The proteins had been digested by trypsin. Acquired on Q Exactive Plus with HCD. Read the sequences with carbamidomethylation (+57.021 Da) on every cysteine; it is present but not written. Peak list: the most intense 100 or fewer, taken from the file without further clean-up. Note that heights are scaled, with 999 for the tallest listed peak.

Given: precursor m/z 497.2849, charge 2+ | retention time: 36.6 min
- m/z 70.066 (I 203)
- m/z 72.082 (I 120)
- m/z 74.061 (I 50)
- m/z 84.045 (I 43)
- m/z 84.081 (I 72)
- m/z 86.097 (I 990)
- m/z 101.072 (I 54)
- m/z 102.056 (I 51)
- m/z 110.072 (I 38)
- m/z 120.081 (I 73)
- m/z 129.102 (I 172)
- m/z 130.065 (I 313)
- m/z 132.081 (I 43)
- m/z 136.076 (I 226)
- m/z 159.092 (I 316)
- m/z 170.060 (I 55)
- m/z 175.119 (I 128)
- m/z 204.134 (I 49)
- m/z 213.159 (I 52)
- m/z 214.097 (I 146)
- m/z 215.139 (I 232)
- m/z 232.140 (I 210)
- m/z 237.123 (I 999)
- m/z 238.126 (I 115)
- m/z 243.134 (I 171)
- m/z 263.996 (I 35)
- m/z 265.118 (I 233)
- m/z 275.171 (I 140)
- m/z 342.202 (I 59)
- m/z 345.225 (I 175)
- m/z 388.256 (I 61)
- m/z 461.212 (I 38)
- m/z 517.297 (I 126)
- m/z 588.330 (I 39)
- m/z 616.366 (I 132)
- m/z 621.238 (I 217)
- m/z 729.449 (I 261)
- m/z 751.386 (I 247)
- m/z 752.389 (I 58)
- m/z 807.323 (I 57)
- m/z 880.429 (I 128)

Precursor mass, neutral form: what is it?
992.555 Da, found by subtracting 1.00728 from the m/z and multiplying the difference by 2.

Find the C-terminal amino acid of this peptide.
Lysine [K].

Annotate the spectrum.
immonium V (72.08) | a1 (74.06) | immonium E-H2O (84.05) | immonium K-NH3 (84.08) | immonium L/I (86.10) | immonium E (102.06) | y1-H2O (129.10) | immonium Y (136.08) | y2 (204.13) | int(LV) (213.16) | int(EL-CO) (215.14) | a2 (237.12) | a2 iso1 (238.13) | int(EL) (243.13) | b2 (265.12) | y3 (275.17) | int(LVE) (342.20) | y4 (388.26) | y5 (517.30) | y6 (616.37) | y7 (729.45)

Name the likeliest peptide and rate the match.
TYLVELAGK - almost certain

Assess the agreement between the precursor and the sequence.
We calculate m/z 497.2844, so the error is +1.0 ppm.

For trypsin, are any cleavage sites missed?
The peptide contains none.

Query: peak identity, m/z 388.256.
The ion observed at m/z 388.256 is y4. It represents the last 4 residues (LAGK), charge 1+.

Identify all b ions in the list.
b2.